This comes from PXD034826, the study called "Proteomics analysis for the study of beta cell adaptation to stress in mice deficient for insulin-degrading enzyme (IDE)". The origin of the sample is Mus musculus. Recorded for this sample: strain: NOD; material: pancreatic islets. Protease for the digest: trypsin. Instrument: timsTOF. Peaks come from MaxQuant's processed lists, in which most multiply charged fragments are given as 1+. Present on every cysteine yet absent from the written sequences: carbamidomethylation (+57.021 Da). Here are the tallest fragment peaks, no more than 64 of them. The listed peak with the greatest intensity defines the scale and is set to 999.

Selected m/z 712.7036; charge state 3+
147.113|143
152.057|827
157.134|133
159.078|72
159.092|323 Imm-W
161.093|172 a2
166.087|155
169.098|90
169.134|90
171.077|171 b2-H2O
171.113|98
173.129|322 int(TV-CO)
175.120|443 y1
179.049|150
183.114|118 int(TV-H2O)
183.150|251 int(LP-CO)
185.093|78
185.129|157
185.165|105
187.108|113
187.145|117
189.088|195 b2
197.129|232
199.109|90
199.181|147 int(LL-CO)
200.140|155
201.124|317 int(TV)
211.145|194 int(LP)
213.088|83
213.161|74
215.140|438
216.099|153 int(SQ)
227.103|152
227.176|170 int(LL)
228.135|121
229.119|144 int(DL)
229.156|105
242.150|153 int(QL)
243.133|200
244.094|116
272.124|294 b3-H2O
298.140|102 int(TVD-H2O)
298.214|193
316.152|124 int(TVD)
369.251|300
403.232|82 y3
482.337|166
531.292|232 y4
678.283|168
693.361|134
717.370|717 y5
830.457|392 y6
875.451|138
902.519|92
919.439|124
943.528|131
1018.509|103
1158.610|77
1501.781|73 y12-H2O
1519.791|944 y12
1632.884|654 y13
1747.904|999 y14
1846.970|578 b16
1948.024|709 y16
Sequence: TSTVDLPIESQLLWQLDR with a sodium ion in place of a proton (+21.982 Da); the site is not settled
ID confidence: highly likely, 90%
Neutral mass: 2135.089 Da